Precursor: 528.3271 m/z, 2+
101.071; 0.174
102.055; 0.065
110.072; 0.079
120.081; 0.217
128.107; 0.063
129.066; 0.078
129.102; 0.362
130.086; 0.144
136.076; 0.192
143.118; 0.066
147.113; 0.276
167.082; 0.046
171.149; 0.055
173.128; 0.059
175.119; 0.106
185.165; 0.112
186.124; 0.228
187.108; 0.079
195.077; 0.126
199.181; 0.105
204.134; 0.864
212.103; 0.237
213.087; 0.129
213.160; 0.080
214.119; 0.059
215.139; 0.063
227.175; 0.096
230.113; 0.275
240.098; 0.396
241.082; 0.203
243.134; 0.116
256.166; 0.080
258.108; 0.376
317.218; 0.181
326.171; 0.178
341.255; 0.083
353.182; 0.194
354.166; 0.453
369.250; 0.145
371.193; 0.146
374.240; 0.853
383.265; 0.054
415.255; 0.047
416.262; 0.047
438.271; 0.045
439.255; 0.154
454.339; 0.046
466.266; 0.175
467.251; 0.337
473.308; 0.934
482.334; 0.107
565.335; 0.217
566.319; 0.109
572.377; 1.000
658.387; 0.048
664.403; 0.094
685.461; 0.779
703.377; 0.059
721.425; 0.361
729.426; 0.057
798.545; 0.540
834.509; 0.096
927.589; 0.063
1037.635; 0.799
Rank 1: QEILVVGIGK (0.99)
Modifications: none; Mass error: +0.9 ppm; Share of listed intensity explained: 77%; Bond coverage: 9 of 9; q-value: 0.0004; Measured neutral mass: 1054.640 Da; Residues whose order the peaks leave open: none
Peak identities:
- y_1, 147.113
- y_2, 204.134
- y_3, 317.218
- y_4, 374.240
- y_5, 473.308
- y_6, 572.377
- y_7, 685.461
- y_8, 798.545
- y_9, 927.589
- b_2, 258.108
- b_3, 371.193
- y_1-H2O, 129.102
- y_1-NH3, 130.086
- y_2-H2O, 186.124
- y_2-NH3, 187.108
- b_2-H2O, 240.098
- b_2-NH3, 241.082
- b_3-H2O, 353.182
- b_3-NH3, 354.166
- b_4-H2O, 466.266
- b_4-NH3, 467.251
- b_5-H2O, 565.335
- b_5-NH3, 566.319
- b_6-H2O, 664.403
- b_7-H2O, 721.425
- b_8-H2O, 834.509
- a_1, 101.071
- a_2, 230.113
- int. LV-CO, 185.165
- int. IL-CO, 199.181
- int. LV, 213.160
- int. EI-CO, 215.139
- int. IL, 227.175
- int. EI, 243.134
- int. VVG, 256.166
- int. LVVG, 369.250
- imm. E, 102.055

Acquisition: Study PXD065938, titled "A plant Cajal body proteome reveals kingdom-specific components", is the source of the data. This sample is of Nicotiana benthamiana origin. Experimental condition: material: leaf; extract: streptavidin-enriched biotinylated proteins; treatment: biotin labelling; method: Q Exactive HF, top7; pooled peak list. Proteins were proteolysed with trypsin. Fragments with a clear isotope pattern were recalculated as singly charged ions.